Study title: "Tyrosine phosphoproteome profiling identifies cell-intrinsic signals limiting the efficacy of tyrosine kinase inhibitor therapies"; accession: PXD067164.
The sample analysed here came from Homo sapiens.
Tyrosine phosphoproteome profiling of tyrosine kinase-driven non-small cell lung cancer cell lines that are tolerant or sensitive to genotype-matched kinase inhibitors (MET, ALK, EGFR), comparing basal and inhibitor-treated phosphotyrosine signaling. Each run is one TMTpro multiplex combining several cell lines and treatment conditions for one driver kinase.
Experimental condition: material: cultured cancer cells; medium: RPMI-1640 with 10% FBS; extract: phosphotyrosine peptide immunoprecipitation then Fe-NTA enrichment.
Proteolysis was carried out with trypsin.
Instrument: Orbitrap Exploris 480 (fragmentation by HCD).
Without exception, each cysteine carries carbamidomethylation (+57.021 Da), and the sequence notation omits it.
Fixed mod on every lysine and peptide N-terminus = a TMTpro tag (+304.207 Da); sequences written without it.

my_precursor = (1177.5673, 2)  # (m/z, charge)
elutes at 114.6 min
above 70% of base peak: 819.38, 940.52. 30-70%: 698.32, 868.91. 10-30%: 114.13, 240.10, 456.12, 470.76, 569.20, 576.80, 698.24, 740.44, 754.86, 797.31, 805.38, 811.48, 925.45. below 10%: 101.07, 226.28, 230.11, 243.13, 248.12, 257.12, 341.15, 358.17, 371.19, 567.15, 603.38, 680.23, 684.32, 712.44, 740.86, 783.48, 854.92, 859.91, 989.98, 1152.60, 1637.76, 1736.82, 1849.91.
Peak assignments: 248.12 [y2], 603.38 [b3], 740.44 [b4], 811.48 [b5], 940.52 [b6], 1152.60 [b8], 576.80 [b8^2], 698.32 [b9^2], 754.86 [b10^2], 1637.76 [b11], 819.38 [b11^2], 1736.82 [b12], 868.91 [b12^2], 1849.91 [b13], 925.45 [b13^2], 989.98 [b14^2], 230.11 [y2-18], 358.17 [y3-18], 859.91 [b12-18^2], 712.44 [a4], 783.48 [a5], 243.13 [int. LE], 257.12 [int. QQ], 371.19 [int. LEQ], 456.12 [int. PDY(ph)], 569.20 [int. PDY(ph)L], 698.24 [int. PDY(ph)LE], 797.31 [int. PDY(ph)LEV], 101.07 [Imm-Q]
Likeliest peptide: ANLHAEPDY(ph)LEVLEQQT, probability 0.99
Bonds covered: 12 of 16
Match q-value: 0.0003
Observed mass: 2353.120 Da